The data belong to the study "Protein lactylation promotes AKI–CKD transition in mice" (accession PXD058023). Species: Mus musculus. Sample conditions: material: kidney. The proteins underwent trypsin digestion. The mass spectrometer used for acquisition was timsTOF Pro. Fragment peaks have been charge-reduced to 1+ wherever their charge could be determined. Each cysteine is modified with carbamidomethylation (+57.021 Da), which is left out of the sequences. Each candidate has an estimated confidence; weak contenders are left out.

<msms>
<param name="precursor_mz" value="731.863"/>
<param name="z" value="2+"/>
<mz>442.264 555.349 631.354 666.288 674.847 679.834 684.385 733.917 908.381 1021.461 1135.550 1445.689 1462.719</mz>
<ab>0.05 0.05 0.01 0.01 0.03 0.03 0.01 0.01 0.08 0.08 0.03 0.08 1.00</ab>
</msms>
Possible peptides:
1) NK(+86.04)LIENTDAACK (confidence 0.35)
Fragment assignments: b3 (442.264), b4 (555.349), y11^2 (674.847), b5 (684.385), y8 (908.381), y9 (1021.461), precursor (1462.719)